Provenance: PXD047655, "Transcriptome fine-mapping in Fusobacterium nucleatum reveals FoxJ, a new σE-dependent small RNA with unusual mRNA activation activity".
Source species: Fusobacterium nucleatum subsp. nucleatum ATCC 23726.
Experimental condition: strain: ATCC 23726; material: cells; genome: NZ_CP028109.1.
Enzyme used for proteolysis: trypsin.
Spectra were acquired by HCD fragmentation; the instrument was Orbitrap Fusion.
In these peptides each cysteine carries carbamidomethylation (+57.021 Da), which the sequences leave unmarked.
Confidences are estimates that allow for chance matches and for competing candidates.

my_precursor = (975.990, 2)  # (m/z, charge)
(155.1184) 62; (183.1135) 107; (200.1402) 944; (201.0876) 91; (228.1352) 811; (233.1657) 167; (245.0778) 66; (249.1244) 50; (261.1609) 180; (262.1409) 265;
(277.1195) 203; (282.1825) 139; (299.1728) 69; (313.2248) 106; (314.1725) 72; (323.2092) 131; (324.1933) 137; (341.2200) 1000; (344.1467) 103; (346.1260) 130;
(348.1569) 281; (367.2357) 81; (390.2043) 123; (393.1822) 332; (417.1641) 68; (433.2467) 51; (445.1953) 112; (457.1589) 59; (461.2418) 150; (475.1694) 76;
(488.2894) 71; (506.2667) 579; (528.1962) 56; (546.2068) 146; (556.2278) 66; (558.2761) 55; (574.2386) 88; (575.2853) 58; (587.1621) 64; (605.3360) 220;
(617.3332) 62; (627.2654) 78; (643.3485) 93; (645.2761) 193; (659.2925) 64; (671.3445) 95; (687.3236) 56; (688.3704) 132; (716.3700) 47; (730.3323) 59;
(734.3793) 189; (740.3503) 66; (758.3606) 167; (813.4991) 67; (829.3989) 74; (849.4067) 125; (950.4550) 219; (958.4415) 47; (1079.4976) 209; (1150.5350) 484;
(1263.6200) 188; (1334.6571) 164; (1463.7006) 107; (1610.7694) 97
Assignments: 200.14: a2, 201.09: EA internal, 228.14: b2, 233.17: LF-CO internal, 245.08: DE internal, 249.12: FE-CO internal, 261.16: LF internal, 262.14: y2, 277.12: FE internal, 313.22: a3, 314.17: EAI internal, 323.21: b3-H2O, 324.19: b3-NH3, 341.22: b3, 344.15: DEV internal, 346.13: ETD internal, 348.16: FEA internal, 390.20: LFE internal, 393.18: y3, 417.16: AETD internal, 445.20: TDEV internal, 461.24: LFEA internal, 475.17: ETDE internal, 488.29: b4, 506.27: y4, 605.34: y5, 617.33: b5, 671.34: b6-NH3, 688.37: b6, 716.37: y6-H2O, 734.38: y6, 849.41: y7, 950.46: y8, 1079.50: y9, 1150.54: y10, 1263.62: y11, 1334.66: y12, 1463.70: y13, 1610.77: y14
First choice: NLLFEAIAETDEVLMDK
How sure: 99%
Runners-up: none
Modified residues: none
Elemental formula: C86H139N19O30S
Theoretical neutral mass: 1949.9656 Da
Matched intensity: 81%
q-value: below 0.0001
Precursor neutral mass: 1949.965 Da